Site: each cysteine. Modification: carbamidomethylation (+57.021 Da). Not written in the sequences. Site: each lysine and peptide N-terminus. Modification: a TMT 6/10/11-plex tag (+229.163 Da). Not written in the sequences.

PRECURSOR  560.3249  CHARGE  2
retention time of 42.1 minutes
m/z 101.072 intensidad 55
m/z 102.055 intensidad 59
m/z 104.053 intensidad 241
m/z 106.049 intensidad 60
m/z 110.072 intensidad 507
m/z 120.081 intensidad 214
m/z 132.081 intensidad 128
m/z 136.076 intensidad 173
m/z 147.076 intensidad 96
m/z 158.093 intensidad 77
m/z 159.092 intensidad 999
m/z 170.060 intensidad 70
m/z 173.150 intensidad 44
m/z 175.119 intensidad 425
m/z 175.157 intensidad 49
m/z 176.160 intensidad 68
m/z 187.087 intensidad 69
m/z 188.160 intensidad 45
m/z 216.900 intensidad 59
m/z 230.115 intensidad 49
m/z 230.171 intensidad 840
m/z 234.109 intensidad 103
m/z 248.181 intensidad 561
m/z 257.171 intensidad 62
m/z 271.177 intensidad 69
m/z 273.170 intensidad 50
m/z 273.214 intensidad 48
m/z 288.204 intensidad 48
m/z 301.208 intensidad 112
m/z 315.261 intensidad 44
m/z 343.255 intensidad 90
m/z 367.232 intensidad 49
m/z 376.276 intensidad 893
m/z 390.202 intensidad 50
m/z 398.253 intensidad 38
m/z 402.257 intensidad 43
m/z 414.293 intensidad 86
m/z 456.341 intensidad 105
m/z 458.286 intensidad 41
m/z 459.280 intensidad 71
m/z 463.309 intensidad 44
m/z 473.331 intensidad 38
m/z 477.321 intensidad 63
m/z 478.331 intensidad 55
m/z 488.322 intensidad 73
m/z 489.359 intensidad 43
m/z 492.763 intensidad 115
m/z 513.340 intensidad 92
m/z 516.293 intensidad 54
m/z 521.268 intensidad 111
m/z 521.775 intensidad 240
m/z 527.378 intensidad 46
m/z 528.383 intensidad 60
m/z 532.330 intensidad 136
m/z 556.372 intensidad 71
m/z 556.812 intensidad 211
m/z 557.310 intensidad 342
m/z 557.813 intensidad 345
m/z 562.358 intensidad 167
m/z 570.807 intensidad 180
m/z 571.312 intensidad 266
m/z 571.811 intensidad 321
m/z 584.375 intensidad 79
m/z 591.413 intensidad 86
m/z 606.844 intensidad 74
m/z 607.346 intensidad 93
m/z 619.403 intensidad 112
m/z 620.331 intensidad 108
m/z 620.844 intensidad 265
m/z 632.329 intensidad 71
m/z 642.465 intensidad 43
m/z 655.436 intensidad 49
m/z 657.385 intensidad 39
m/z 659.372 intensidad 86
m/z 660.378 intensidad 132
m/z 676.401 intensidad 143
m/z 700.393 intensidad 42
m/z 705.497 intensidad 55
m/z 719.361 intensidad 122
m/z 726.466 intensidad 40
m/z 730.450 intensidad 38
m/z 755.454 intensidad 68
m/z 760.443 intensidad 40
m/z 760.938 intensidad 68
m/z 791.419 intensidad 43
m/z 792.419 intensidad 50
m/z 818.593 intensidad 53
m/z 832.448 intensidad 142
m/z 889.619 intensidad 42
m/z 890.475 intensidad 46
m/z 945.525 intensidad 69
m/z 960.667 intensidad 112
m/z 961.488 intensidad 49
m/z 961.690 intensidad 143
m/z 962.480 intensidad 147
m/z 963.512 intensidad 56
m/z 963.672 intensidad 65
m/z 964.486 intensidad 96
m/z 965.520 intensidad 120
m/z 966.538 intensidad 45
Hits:
1) CLESLLR: probable
Chemical formula: C45[13C]4H87N12[15N]O14S; Precursor mass error: +2.8 ppm; Share of listed intensity explained: 16%; Cleavages seen: 5 of 6; Stretches of unproven order: L2-E3
Explained peaks: 102.055 imm(E) | 158.093 y1-NH3+ | 175.119 y1+ | 230.171 tag ion | 271.177 y2-NH3+ | 288.204 y2+ | 390.202 b1+ | 488.322 y4+ | 632.329 b3+ | 719.361 b4+ | 730.450 y6+ | 832.448 b5+ | 945.525 b6+

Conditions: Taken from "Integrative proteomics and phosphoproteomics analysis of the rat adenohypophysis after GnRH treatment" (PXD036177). This sample is of Rattus norvegicus origin. The sample was digested using trypsin. How were the spectra acquired? On Q Exactive HF, using HCD.